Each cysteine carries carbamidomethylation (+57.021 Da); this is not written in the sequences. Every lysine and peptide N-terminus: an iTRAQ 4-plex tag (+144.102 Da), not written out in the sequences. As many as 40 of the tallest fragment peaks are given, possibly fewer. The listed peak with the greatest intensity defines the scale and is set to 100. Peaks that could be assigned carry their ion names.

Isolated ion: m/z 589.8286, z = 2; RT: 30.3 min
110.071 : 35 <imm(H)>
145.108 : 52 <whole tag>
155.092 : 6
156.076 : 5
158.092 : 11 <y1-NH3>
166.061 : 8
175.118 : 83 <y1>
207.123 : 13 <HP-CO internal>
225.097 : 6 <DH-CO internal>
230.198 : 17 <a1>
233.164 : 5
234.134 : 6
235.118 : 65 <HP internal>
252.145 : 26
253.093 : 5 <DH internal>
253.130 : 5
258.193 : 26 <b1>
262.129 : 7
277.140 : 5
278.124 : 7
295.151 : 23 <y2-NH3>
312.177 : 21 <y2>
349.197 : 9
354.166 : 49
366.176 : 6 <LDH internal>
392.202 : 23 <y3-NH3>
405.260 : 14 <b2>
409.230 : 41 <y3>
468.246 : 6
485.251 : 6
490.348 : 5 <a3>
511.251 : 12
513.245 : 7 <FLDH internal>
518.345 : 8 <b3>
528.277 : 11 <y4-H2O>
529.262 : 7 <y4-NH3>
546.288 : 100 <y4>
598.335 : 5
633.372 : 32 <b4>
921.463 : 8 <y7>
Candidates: {"LFLDHPHR": "confident, 99%"}
Modified residues: only the fixed ones | Share of listed intensity explained: 79% | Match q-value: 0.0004 | Organism: Homo sapiens | Precursor neutral mass: 1177.643 Da

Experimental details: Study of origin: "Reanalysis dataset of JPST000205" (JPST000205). Sample from Homo sapiens. Recorded for this sample: strain: HCT116; material: cells; health: colorectal cancer; itraq mix: metastatic clone (116, 117) vs non-metastatic parent clone (114, 115). Peptides were generated by digestion with trypsin. MS instrument: LTQ Orbitrap Velos.